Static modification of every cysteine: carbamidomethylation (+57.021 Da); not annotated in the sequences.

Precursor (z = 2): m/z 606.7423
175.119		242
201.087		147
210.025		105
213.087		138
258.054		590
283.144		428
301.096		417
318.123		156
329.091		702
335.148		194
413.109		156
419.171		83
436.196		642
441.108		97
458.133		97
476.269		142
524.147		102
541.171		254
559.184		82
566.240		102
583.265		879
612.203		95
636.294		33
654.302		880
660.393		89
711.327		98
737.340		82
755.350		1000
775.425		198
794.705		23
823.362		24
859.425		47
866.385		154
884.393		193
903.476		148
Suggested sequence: CN[-17.0265]AETAFTCR
Posterior probability: 0.75
Other possibilities: none close
Annotation: 175.12 (y1) | 201.09 (int AE) | 258.05 (b2) | 301.10 (a3) | 318.12 (y2-NH3) | 329.09 (b3) | 335.15 (y2) | 419.17 (y3-NH3) | 436.20 (y3) | 441.11 (b4-NH3) | 458.13 (b4) | 541.17 (b5-H2O) | 559.18 (b5) | 566.24 (y4-NH3) | 583.27 (y4) | 612.20 (b6-H2O) | 636.29 (y5-H2O) | 654.30 (y5) | 737.34 (y6-H2O) | 755.35 (y6) | 866.39 (y7-H2O) | 884.39 (y7)

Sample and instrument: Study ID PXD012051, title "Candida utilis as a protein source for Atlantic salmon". Species of origin: Salmo salar. Experimental condition: material: blood plasma. Proteolytic enzyme: trypsin. Tandem mass spectra were obtained on Q Exactive.